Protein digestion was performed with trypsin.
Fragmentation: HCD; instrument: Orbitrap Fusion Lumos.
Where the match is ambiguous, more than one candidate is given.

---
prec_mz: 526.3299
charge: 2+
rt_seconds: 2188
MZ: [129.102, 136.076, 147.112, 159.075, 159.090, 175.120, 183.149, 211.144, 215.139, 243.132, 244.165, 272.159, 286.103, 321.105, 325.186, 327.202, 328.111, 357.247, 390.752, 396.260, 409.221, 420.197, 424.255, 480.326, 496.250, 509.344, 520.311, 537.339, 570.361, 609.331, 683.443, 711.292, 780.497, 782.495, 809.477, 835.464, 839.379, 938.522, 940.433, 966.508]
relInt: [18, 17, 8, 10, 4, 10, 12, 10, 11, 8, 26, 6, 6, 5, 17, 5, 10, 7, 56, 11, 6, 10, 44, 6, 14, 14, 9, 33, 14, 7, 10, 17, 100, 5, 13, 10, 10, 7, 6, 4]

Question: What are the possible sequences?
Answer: TGIPLNVLPK
Probability correct: 0.99

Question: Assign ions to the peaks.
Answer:
mz,ion
129.102,y1-H2O
147.112,y1
159.075,b2
244.165,y2
272.159,b3
325.186,int. PLN
327.202,int. LNV
357.247,y3
390.752,y7++
424.255,int. PLNV
537.339,int. PLNVL
570.361,y5
683.443,y6
780.497,y7